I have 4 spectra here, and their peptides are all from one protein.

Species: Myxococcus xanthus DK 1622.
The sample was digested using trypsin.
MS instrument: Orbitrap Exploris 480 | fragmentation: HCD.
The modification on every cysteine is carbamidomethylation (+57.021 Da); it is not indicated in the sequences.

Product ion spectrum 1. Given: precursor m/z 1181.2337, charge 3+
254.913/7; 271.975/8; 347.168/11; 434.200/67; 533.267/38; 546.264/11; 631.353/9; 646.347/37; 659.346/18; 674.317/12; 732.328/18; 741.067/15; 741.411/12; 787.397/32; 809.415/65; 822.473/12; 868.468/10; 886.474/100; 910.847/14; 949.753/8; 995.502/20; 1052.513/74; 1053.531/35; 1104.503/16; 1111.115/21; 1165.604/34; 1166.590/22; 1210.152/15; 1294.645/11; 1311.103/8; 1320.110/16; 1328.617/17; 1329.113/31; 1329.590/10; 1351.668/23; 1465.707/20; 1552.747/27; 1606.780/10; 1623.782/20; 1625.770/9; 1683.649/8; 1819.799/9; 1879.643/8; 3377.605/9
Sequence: LVM(+15.99)EGIQVPAGEVYDATEASNGELGWYLVSDGR (near certain)
Identified fragments:
347.168	y3
434.200	y4
533.267	y5
546.264	b5
631.353	a6
646.347	y6
659.346	b6
787.397	b7
809.415	y7
822.473	b8-CH4SO
868.468	b8-H2O
886.474	b8
995.502	y8
1052.513	y9
1165.604	y10
1294.645	y11
1320.110	y25-NH3(2+)
1328.617	y25(2+)
1329.113	y25(2+)+i
1351.668	y12
1465.707	y13
1552.747	y14
1623.782	y15

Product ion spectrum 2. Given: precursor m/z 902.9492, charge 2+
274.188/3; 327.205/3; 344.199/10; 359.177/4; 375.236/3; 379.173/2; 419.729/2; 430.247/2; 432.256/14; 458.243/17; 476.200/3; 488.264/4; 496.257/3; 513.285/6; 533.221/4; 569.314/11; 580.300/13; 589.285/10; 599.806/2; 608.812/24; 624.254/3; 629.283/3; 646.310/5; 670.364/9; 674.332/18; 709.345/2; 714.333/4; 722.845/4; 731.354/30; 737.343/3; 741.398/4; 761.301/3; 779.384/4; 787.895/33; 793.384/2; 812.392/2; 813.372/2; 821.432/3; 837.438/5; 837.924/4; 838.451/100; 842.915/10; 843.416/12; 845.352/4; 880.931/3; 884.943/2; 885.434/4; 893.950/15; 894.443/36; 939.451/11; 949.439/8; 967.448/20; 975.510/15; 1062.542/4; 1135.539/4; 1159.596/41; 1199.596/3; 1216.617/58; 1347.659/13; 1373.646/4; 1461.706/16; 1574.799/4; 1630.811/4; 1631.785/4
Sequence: MVINMGPSHPATHGTVR (near certain)
Identified fragments:
274.188	y2
327.205	int(VIN)
344.199	b3
359.177	int(INM)
375.236	y3
379.173	int(GPSH)
419.729	y8(2+)
430.247	a4
432.256	y4
458.243	b4
488.264	y9(2+)
569.314	y5
580.300	y11(2+)
589.285	b5
599.806	y12-H2O(2+)
608.812	y12(2+)
629.283	b6-NH3
646.310	b6
670.364	y6
674.332	y13(2+)
722.845	y14-NH3(2+)
731.354	y14(2+)
741.398	y7
779.384	y15-NH3(2+)
787.895	y15(2+)
821.432	y8-NH3
837.438	y16(2+)
838.451	y8
893.950	p-H2O(2+)
894.443	p-NH3(2+)
939.451	a9
949.439	b9-H2O
967.448	b9
975.510	y9
1062.542	y10
1135.539	b11
1159.596	y11
1199.596	y12-NH3
1216.617	y12
1347.659	y13
1373.646	b13
1461.706	y14
1574.799	y15

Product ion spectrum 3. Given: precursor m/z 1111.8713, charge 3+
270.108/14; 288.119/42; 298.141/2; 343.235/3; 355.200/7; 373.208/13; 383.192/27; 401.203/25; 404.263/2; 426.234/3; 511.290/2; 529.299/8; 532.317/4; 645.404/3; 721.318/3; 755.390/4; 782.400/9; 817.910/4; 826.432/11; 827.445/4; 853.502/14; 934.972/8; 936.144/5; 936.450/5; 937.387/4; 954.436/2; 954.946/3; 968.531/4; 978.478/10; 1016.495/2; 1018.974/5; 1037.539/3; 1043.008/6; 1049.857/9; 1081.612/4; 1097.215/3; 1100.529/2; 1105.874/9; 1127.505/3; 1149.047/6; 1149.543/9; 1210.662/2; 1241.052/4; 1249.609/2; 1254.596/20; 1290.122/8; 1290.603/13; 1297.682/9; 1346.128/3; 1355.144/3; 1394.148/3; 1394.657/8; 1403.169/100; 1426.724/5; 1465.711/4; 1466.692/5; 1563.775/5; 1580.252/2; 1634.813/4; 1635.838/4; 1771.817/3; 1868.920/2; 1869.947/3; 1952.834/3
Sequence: ADTLKPEAPNPDTDAYAHESELDAHLQTKR (near certain)
Identified fragments:
270.108	b3-H2O
288.119	b3
298.141	int(PEA)
343.235	int(TLK)
355.200	int(KPE)
373.208	a4
383.192	b4-H2O
401.203	b4
404.263	y3
426.234	int(KPEA)
511.290	b5-H2O
529.299	b5
532.317	y4
645.404	y5
755.390	b7
782.400	y13(2+)
817.910	y14(2+)
826.432	b8
853.502	y7
934.972	y16(2+)
954.436	b18(2+)
968.531	y8
1018.974	b19(2+)
1037.539	b10
1043.008	y18(2+)
1049.857	y28(3+)
1081.612	y9
1100.529	y19(2+)
1105.874	p-H2O(3+)
1149.047	y20(2+)
1149.543	y20(2+)+i
1210.662	y10
1241.052	b23(2+)
1249.609	b12
1254.596	y22(2+)
1290.122	y23(2+)
1297.682	y11
1346.128	y24-NH3(2+)
1394.148	y25-H2O(2+)
1394.657	y25-NH3(2+)
1403.169	y25(2+)
1426.724	y12
1563.775	y13
1580.252	b29(2+)
1634.813	y14
1868.920	y16

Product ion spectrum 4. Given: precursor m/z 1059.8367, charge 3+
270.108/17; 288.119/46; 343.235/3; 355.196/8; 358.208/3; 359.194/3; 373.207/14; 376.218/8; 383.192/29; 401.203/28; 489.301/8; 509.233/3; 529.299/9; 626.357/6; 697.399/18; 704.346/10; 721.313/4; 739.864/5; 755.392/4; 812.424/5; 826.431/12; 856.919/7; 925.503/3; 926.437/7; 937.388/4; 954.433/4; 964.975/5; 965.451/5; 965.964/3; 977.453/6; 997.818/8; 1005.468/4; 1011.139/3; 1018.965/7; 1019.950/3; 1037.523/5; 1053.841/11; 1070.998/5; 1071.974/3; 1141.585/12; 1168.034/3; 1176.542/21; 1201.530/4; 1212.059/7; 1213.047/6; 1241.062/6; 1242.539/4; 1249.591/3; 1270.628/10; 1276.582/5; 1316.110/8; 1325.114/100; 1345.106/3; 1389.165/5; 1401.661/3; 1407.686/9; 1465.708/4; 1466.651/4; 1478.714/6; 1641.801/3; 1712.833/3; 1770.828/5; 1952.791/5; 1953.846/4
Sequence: ADTLKPEAPNPDTDAYAHESELDAHLQTK (near certain)
Identified fragments:
270.108	b3-H2O
288.119	b3
343.235	int(TLK)
355.196	int(KPE)
358.208	y3-H2O
359.194	y3-NH3
373.207	a4
376.218	y3
383.192	b4-H2O
401.203	b4
489.301	y4
509.233	int(PEAPN)
529.299	b5
626.357	b6
697.399	y6
704.346	y12(2+)
739.864	y13(2+)
755.392	b7
812.424	y7
826.431	b8
856.919	y15(2+)
925.503	y8
954.433	b18(2+)
997.818	y27(3+)
1018.965	b19(2+)
1037.523	b10
1053.841	p-H2O(3+)
1070.998	y19(2+)
1141.585	y10
1168.034	y21-NH3(2+)
1176.542	y21(2+)
1212.059	y22(2+)
1241.062	b23(2+)
1249.591	b12
1270.628	y11
1276.582	b24(2+)
1316.110	y24-H2O(2+)
1325.114	y24(2+)
1345.106	b25(2+)
1389.165	y25(2+)
1401.661	b26(2+)
1407.686	y12
1465.708	b14
1478.714	y13
1641.801	y14
1712.833	y15
1770.828	b17

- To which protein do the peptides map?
  NADH-quinone oxidoreductase subunit D (nuoD, Q1D8S7).

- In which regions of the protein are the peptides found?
  ADTLKPEAPNPDTDAYAHESELDAHLQTK (2-30), ADTLKPEAPNPDTDAYAHESELDAHLQTKR (2-31), MVINMGPSHPATHGTVR (32-48), LVMEGIQVPAGEVYDATEASNGELGWYLVSDGR (336-368).

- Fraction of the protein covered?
  19%, that is 80 of 415 residues.